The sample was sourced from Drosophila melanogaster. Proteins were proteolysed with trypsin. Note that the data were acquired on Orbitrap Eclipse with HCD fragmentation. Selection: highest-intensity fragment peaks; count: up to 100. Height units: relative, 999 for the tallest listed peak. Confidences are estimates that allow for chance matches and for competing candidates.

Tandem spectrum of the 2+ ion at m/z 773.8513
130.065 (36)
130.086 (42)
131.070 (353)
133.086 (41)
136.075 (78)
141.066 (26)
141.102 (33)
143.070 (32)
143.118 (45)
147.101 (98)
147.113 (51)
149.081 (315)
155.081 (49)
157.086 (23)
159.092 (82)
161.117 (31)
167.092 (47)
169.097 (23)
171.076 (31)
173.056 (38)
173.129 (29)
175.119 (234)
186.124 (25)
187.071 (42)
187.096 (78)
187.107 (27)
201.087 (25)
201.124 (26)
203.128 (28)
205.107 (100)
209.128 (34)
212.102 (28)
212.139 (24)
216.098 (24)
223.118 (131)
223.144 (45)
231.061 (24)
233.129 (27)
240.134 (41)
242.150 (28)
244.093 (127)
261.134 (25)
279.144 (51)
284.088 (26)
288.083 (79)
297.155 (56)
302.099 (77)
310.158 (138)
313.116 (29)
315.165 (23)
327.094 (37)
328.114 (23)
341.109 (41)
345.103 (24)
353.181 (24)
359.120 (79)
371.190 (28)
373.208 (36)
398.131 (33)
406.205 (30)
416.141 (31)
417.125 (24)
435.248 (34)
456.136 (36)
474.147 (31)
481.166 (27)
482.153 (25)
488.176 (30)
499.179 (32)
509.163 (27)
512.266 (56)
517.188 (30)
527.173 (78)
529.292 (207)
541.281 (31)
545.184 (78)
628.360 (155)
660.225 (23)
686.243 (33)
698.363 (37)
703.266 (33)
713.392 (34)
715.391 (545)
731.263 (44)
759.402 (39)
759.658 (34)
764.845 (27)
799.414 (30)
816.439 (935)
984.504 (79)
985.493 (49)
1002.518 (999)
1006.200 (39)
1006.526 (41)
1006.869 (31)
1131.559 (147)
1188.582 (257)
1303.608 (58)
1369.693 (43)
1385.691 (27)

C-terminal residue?
Arginine [R].

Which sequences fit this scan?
{"AGDDGEWTSVK[Biotin]R": "strong"}

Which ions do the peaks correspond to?
159.092  imm. W
169.097  int(SV-H2O)
173.056  int(GD)
175.119  y1+
187.071  int(GE)
187.107  int(SV)
216.098  a3+
231.061  int(DD)
244.093  b3+
284.088  int(DGE-H2O)
288.083  int(GDD)
302.099  int(DGE)
341.109  b4-H2O+
345.103  int(GDDG)
359.120  b4+
398.131  b5-H2O+
416.141  b5+
417.125  int(DDGE)
488.176  int(DGEW)
512.266  y2-NH3+
517.188  a6+
527.173  b6-H2O+
529.292  y2+
541.281  int(SVK[Biotin])
545.184  b6+
628.360  y3+
698.363  y4-NH3+
703.266  a7+
715.391  y4+
731.263  b7+
764.845  precursor-H2O++
799.414  y5-NH3+
816.439  y5+
984.504  y6-H2O+
985.493  y6-NH3+
1002.518  y6+
1131.559  y7+
1188.582  y8+
1303.608  y9+

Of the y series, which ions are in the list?
y1, y2, y3, y4, y5, y6, y7, y8 and y9.